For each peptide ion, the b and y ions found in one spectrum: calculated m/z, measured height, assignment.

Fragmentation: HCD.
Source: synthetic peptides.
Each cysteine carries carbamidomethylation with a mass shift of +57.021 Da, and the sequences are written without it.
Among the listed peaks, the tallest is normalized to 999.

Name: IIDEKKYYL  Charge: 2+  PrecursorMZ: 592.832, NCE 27
227.175 340 b2
295.165 150 y2
342.202 90 b3
479.748 390 y7^2+
527.284 170 b8^2+
536.290 729 y8^2+
586.324 120 y4
714.419 130 y5
843.461 100 y6
890.498 160 b7
958.488 999 y7
1053.562 70 b8
1071.572 190 y8

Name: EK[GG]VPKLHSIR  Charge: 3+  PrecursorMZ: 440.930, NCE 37
175.119 240 y1
256.651 330 y4^2+
288.203 70 y2
313.193 130 y5^2+
372.188 40 b2
375.235 609 y3
377.240 230 y6^2+
425.767 999 y7^2+
471.256 50 b3
475.301 130 y8^2+
512.294 879 y4
625.378 779 y5
753.473 260 y6
850.526 420 y7
949.594 20 y8

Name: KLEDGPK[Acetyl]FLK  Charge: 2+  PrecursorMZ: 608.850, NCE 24
147.113 341 y1
242.186 280 b2
260.197 195 y2
371.229 171 b3
405.721 73 b7^2+
407.265 146 y3
479.256 85 b8^2+
486.256 878 b4
535.798 49 b9^2+
543.277 37 b5
544.803 49 y9^2+
674.424 110 y5
731.445 999 y6
810.436 146 b7
846.472 378 y7
957.504 305 b8
975.515 865 y8
1070.588 317 b9
1088.599 829 y9

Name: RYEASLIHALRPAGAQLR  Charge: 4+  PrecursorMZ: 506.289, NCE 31
175.119 60 y1
320.172 10 b2
356.709 20 y7^2+
397.235 569 y11^3+
434.759 10 y8^2+
434.930 50 y12^3+
437.582 20 b11^3+
449.214 30 b3
485.759 80 b8^2+
491.301 170 y9^2+
520.251 40 b4
521.277 30 b9^2+
525.314 10 y15^3+
526.820 659 y10^2+
544.320 40 y5
578.985 20 b16^3+
595.349 999 y11^2+
607.283 200 b5
615.357 20 y6
651.891 180 y12^2+
708.433 20 y13^2+
712.410 80 y7
720.367 380 b6
751.949 20 y14^2+
787.468 10 y15^2+
833.452 240 b7
851.989 10 y16^2+

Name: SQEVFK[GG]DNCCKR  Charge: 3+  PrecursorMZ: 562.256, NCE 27
175.119 30 y1
216.098 260 b2
345.140 100 b3
369.163 30 y5^2+
426.676 20 y6^2+
444.209 20 b4
463.245 10 y3
547.745 100 y7^2+
621.279 440 y8^2+
623.275 10 y4
670.814 380 y9^2+
735.335 999 y10^2+
737.318 40 y5
852.345 50 y6
1094.483 20 y7

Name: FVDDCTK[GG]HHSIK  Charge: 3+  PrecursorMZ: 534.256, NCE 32
147.113 70 y1
247.144 80 b2
260.197 40 y2
347.229 90 y3
482.770 10 y7^2+
484.288 110 y4
562.785 150 y8^2+
620.299 200 y9^2+
621.347 80 y5
677.812 999 y10^2+
727.346 340 y11^2+
863.485 50 y6
964.532 40 y7
980.414 20 b7
1124.563 10 y8

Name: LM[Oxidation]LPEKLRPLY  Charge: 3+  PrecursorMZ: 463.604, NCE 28
182.081 210 y1
261.127 300 b2
295.165 10 y2
374.211 110 b3
392.218 70 y3
395.253 60 y6^2+
459.774 30 y7^2+
471.264 10 b4
499.297 60 b8^2+
508.300 789 y8^2+
547.823 60 b9^2+
548.319 160 y4
564.842 959 y9^2+
600.306 40 b5
604.365 230 b10^2+
638.360 999 y10^2+
661.403 290 y5
728.401 10 b6
789.498 90 y6
918.541 60 y7
1015.594 180 y8